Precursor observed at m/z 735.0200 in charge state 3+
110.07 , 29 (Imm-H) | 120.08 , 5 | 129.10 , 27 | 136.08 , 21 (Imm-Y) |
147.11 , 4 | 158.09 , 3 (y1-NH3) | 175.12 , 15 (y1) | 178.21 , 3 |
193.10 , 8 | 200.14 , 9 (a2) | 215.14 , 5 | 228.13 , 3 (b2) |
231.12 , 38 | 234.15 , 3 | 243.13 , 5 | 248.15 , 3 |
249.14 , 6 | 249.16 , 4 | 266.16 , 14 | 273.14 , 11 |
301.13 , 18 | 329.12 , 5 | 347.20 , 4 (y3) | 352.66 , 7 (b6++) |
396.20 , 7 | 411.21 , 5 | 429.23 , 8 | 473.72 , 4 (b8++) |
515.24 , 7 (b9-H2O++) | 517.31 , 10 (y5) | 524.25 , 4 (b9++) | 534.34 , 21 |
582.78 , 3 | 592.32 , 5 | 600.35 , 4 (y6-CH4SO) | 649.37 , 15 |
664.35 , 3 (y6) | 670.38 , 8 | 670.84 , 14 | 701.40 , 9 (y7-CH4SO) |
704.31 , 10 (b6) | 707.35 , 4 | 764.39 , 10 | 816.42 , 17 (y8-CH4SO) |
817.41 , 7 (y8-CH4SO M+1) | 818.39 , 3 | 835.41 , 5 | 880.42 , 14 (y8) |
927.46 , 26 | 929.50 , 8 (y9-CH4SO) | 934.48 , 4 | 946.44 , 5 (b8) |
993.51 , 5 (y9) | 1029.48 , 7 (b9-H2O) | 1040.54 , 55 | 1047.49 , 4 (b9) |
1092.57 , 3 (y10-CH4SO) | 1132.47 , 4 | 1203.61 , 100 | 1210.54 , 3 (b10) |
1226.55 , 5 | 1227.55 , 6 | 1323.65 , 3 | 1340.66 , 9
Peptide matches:
  NIHSHDIETYLDTM(ox)GIATR, 99%
Modified residues: oxidation on M14; Precursor mass error: +0.3 ppm; Neutral mass: 2202.038 Da

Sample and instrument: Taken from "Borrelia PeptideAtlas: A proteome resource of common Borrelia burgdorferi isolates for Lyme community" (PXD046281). Derived from Borreliella burgdorferi. Sample details: run type: fraction series; strain: B31-5A4; extract: total proteome, high pH reversed-phase fractionation; fraction: fraction 6.